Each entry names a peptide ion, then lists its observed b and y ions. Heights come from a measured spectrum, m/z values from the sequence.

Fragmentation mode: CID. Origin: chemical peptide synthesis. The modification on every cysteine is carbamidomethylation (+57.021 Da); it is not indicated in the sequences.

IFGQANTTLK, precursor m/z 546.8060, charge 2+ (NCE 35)
260.20; 2 y2+
261.16; 21 b2+
318.18; 3 b3+
324.19; 1 y6++
361.24; 5 y3+
388.22; 1 y7++
416.73; 2 y8++
446.24; 6 b4+
462.29; 9 y4+
490.26; 19 y9++
517.28; 4 b5+
576.34; 10 y5+
631.32; 3 b6+
647.37; 19 y6+
732.37; 1 b7+
775.43; 5 y7+
832.45; 100 y8+
833.42; 32 b8+
946.50; 3 b9+
979.52; 10 y9+

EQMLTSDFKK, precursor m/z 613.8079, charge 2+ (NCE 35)
258.11; 13 b2+
275.21; 4 y2+
389.15; 11 b3+
419.74; 3 y7++
422.28; 37 y3+
485.26; 24 y8++
502.23; 4 b4+
537.30; 9 y4+
540.76; 24 b9++
549.29; 25 y9++
603.28; 4 b5+
624.34; 44 y5+
690.31; 2 b6+
725.38; 100 y6+
805.34; 14 b7+
838.47; 56 y7+
952.41; 7 b8+
969.51; 73 y8+
1080.50; 9 b9+
1097.57; 1 y9+

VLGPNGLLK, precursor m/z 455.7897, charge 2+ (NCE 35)
147.11; 1 y1+
213.16; 27 b2+
260.20; 1 y2+
270.18; 3 b3+
272.68; 1 y5++
321.20; 1 y6++
349.71; 9 y7++
367.23; 1 b4+
373.28; 1 y3+
406.26; 11 y8++
430.30; 1 y4+
481.28; 1 b5+
538.30; 1 b6+
544.35; 1 y5+
641.40; 7 y6+
651.38; 1 b7+
698.42; 100 y7+
764.47; 2 b8+
811.50; 5 y8+